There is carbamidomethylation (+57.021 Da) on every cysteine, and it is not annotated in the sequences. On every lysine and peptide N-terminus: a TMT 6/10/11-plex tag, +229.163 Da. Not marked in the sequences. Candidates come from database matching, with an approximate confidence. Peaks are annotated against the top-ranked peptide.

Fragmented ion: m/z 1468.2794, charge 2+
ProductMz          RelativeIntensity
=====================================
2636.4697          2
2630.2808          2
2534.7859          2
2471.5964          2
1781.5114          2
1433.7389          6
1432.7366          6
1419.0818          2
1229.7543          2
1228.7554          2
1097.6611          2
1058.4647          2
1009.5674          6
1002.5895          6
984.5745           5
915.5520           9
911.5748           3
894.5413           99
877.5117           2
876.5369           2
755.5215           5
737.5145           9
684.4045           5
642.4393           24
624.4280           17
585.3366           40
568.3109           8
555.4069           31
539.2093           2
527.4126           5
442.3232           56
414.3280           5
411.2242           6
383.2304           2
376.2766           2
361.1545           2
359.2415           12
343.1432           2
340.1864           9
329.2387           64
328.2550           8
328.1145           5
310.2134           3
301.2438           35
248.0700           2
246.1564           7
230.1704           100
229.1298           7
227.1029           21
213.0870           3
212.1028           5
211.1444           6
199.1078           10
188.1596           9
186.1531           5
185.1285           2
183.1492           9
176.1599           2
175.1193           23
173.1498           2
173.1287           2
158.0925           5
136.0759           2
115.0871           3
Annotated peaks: 175.1193 -> y(1) +R | 246.1564 -> y(2) +A | 359.2415 -> y(3) +I | 585.3366 -> y(5) +PE | 684.4045 -> y(6) +V | 894.5413 -> y(8) +PL | 1009.5674 -> y(9) +D | 1432.7366 -> y(13) | 329.2387 -> b(1) +V | 442.3232 -> b(2) +L | 555.4069 -> b(3) +L | 642.4393 -> b(4) +S | 755.5215 -> b(5) +I | 915.5520 -> b(6) +C | 1002.5895 -> b(7) +S | 1228.7554 -> b(9) +LL | 158.0925 -> y(1)-17 | 229.1298 -> y(2)-17 | 568.3109 -> y(5)-17 | 876.5369 -> y(8)-18 | 877.5117 -> y(8)-17 | 624.4280 -> b(4)-18 | 737.5145 -> b(5)-18 | 984.5745 -> b(7)-18 | 1097.6611 -> b(8)-18 | 301.2438 -> a(1) | 414.3280 -> a(2) | 527.4126 -> a(3) | 183.1492 -> internal PL-28 | 185.1285 -> internal IA | 199.1078 -> internal PE-28 | 211.1444 -> internal PL | 212.1028 -> internal PN | 213.0870 -> internal DP | 227.1029 -> internal PE | 248.0700 -> internal CS | 310.2134 -> internal PLV | 328.1145 -> internal PDD | 340.1864 -> internal PEI | 343.1432 -> internal SIC-18 | 361.1545 -> internal SIC | 411.2242 -> internal PEIA | 539.2093 -> internal PNPDD | 230.1704 -> tag ion | 1229.7543 -> b(9) M+1 | 1433.7389 -> y(13) M+1
Candidate: VLLSICSLLCDPNPDDPLVPEIAR
Match confidence: 0.99
Calculated monoisotopic mass: 2934.5398 Da | Precursor mass error: +1.5 ppm | Matched intensity: 93%

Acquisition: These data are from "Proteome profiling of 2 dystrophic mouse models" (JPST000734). Species sampled: Mus musculus. The sample: strain: C57BL/6 background; material: tibialis anterior muscle; health: mixed: healthy and Duchenne muscular dystrophy models; time: 80 weeks of age; multiplexed genotypes: wild type, mdx, mdx52 (3 mice each); fraction: IEF fraction 08. Digestion of the proteins employed trypsin. The measurements used Q Exactive as the mass spectrometer and HCD for fragmentation.